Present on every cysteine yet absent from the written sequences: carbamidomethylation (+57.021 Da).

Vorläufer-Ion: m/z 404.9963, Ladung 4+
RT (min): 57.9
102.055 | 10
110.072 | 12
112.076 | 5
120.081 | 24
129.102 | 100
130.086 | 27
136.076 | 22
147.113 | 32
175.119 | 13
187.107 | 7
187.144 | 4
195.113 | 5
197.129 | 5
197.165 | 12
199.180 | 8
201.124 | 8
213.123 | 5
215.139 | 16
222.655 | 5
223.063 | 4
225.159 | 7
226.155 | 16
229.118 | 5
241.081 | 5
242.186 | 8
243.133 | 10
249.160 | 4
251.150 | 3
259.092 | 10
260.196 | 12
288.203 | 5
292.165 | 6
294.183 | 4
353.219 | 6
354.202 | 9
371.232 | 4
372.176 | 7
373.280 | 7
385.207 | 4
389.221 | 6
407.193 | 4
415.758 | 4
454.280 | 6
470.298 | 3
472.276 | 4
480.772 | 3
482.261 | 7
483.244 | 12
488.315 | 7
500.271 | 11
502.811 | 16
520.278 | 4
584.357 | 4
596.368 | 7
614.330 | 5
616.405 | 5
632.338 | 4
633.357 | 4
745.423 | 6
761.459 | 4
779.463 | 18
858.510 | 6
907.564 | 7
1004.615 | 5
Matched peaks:
102.055 Imm-E
129.102 y1-H2O
130.086 y1-NH3
136.076 Imm-Y
147.113 y1
187.144 y3++
201.124 internal DL-CO
215.139 internal LE-CO
225.159 b2-NH3
226.155 internal PK
229.118 internal DL
241.081 internal EE-H2O
242.186 b2
243.133 internal LE
259.092 internal EE
260.196 y2
292.165 internal KY
353.219 b3-H2O
354.202 b3-NH3
371.232 b3
372.176 internal LEE
373.280 y3
389.221 internal PKY
407.193 internal YKD
454.280 y7++
470.298 y4-H2O
472.276 a4
482.261 b4-H2O
483.244 b4-NH3
500.271 b4
502.811 y8++
520.278 internal YKDL
614.330 b10-NH3++
616.405 y5
632.338 internal PKYKD
745.423 internal PKYKDL
761.459 y6-H2O
779.463 y6
907.564 y7
1004.615 y8
ID: KLEEIPKYKDLLK (near certain)
Calculated mass: 1615.9549 Da | Backbone bonds with an ion: 10 of 12 | From protein: 26S proteasome non-ATPase regulatory subunit 12 (PSMD12, O00232) | Measured neutral mass: 1615.956 Da | Order not fixed by the main ion series: K1-L2, K9-D10

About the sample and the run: The sample derives from Homo sapiens. Conditions of this sample: material: fibroblast cells; treatment: interleukin 1-beta; extract: nuclear protein fraction; method: data-dependent LC-MS/MS, Q Exactive, label-free. Protease for the digest: trypsin. Precursor fragmentation: HCD.